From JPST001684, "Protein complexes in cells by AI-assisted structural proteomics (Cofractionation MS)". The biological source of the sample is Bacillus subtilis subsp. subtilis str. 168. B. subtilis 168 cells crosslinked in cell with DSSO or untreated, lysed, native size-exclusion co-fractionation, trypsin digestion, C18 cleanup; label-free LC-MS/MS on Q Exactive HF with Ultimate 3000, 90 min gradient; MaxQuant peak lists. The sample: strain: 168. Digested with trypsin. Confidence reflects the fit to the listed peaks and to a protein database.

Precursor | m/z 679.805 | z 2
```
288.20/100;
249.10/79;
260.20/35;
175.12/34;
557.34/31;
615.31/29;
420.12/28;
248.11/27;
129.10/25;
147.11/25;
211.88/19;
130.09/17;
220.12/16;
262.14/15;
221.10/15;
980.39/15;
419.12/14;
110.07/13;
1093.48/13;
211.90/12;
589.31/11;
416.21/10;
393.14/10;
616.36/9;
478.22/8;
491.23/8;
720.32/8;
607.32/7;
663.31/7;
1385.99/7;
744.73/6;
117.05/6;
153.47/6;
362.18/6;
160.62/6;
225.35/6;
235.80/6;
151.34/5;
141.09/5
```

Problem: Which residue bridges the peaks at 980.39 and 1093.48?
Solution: Delta = 113.09; match: leucine or isoleucine (L/I) (residue mass 113.08).

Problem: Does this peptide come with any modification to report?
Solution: None.

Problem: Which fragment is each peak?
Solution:
m/z 147.11: y1 +K
m/z 262.14: y2 +D
m/z 478.22: y4 +SE
m/z 720.32: y6 +NQ
m/z 980.39: y8 +EM
m/z 1093.48: y9 +I
m/z 129.10: y1-18
m/z 130.09: y1-17
m/z 248.11: b2-18
m/z 249.10: b2-17
m/z 362.18: b3-17
m/z 491.23: b4-17
m/z 110.07: immonium H

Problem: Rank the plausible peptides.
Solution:
1. QHIEMNQSEDK | firm, 99%